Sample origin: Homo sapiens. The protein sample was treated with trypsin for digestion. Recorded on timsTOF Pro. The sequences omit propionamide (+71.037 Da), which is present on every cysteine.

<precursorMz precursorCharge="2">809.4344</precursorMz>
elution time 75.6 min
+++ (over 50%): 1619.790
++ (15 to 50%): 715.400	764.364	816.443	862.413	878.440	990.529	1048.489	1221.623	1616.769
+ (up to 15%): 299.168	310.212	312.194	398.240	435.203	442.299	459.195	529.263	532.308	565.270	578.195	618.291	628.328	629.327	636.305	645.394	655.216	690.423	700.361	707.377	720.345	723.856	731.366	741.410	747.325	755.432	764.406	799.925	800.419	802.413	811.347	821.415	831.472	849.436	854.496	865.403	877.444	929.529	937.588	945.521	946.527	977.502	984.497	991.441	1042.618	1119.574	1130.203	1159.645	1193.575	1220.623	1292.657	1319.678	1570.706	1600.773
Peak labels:
b4	299.168
b5	398.240
y5	565.270
y6-H2O	618.291
b7	628.328
y6	636.305
y7-CH4SO	700.361
b8	741.410
y7-NH3	747.325
y7	764.364
precursor-H2O++	800.419
b9	854.496
y8	877.444
y9	990.529
y10	1119.574
y11	1220.623
y12	1319.678
Ranked matches:
* VAGAVTELIQAAEAM[Oxidation]K - almost certain, 99%
Modified residues: oxidation on M15; Bonds covered: 8 of 15; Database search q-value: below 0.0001; From protein: Talin-2 (TLN2, Q9Y4G6); Location: 2277-2292; Neutral mass: 1616.854 Da; Residues the ladder does not order: V1-A4, A12-K16